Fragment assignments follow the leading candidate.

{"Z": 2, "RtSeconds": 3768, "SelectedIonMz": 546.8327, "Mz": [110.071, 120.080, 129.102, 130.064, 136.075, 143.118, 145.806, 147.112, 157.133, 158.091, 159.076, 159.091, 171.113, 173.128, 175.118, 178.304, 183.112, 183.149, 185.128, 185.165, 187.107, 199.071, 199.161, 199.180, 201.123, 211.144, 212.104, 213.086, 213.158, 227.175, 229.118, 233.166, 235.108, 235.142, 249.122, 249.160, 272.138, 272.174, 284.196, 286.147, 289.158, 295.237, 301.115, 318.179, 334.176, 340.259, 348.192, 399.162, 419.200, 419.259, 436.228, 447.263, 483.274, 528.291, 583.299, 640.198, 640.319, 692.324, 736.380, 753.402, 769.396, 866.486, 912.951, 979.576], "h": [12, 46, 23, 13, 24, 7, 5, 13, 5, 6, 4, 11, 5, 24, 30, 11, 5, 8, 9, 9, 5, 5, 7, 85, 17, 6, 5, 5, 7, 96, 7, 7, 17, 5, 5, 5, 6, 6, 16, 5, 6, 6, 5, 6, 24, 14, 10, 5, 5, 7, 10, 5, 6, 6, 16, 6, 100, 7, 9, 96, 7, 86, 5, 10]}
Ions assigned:
m/z 175.118: y1
m/z 289.158: y2
m/z 436.228: y3
m/z 583.299: y4
m/z 640.319: y5
m/z 753.402: y6
m/z 866.486: y7
m/z 979.576: y8
m/z 227.175: b2
m/z 340.259: b3
m/z 158.091: y1-17
m/z 419.200: y3-17
m/z 736.380: y6-17
m/z 199.180: a2
m/z 143.118: int LG-28
m/z 171.113: int LG
m/z 284.196: int ILG
m/z 318.179: int LGF
m/z 120.080: Imm-F
Possible sequences:
1. LLILGFFNR	high
Formula: C54H85N13O11; Precursor mass error: +1.6 ppm; Matched intensity: 62%; Measured neutral mass: 1091.651 Da; Residues whose order the peaks leave open: none

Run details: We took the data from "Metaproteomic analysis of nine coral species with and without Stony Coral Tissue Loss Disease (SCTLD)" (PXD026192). Recorded for this sample: organism: Dichocoenia stokesii; material: coral nubbin (tissue with skeleton). The digesting enzyme was trypsin. Spectra from Orbitrap Fusion Lumos.